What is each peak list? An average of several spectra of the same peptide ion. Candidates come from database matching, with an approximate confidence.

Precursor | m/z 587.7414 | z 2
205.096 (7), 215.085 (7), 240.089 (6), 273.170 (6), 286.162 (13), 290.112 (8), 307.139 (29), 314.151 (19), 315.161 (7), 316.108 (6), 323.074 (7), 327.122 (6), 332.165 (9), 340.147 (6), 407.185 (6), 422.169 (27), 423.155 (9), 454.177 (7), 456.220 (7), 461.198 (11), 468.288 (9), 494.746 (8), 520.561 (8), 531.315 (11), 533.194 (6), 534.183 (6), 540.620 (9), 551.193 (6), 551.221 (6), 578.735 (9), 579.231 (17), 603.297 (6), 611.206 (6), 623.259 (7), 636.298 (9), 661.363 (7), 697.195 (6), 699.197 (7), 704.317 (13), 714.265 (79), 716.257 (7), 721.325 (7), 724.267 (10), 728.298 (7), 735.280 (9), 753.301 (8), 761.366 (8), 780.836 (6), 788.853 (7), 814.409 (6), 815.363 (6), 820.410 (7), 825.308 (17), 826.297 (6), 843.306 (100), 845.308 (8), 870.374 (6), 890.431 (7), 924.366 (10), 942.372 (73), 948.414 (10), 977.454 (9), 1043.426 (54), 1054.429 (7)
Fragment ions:
307.139	y2
422.169	y3
551.193	y4
714.265	y5
843.306	y6
942.372	y7
1043.426	y8
332.165	b3
461.198	b4
753.301	b6
290.112	y2-NH3
533.194	y4-H2O
534.183	y4-NH3
825.308	y6-H2O
826.297	y6-NH3
924.366	y7-H2O
215.085	b2-H2O
314.151	b3-H2O
735.280	b6-H2O
205.096	a2
578.735	parent-H2O++
579.231	parent-NH3++
315.161	b3-H2O iso1
Top candidate: MTVEYEN(deam)C(cam)K
Reliability: almost certain
Also possible: none
Intensity explained: 63% | Bond coverage: 7 of 8 | Stretches of unproven order: C8-K9

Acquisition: Sample: Zea mays. Ions fragmented via CID.